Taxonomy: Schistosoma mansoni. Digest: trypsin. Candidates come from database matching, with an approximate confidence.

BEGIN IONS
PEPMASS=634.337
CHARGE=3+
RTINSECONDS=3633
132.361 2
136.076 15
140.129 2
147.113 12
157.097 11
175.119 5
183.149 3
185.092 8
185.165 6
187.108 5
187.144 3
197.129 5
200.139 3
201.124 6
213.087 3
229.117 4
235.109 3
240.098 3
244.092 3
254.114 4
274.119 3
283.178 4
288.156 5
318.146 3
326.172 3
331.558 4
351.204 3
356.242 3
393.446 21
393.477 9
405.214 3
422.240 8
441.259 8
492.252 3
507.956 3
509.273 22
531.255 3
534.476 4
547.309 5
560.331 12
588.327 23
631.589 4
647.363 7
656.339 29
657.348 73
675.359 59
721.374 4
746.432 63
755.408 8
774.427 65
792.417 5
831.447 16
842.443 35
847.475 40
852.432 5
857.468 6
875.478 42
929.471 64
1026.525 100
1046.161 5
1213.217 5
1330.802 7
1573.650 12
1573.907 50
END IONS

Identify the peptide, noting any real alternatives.
1) RNLGFSVTPSSVFSAGFK - secure

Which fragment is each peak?
147.113 (y1), 157.097 (int(PS-CO)), 185.092 (int(PS)), 187.108 (int(SV)), 201.124 (int(VT)), 235.109 (int(FS)), 288.156 (int(SVT)), 351.204 (y3), 356.242 (a3), 405.214 (y4-NH3), 422.240 (y4), 441.259 (b4), 492.252 (y5-NH3), 509.273 (y5), 560.331 (a5), 588.327 (b5), 647.363 (a6), 656.339 (y6), 657.348 (y13²⁺), 675.359 (b6), 746.432 (a7), 755.408 (y7), 774.427 (b7), 842.443 (y8), 847.475 (a8), 857.468 (b8-H2O), 875.478 (b8), 929.471 (y9), 1026.525 (y10)

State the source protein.
Glucosidase II subunit alpha (G4M039), residues 941 to 958.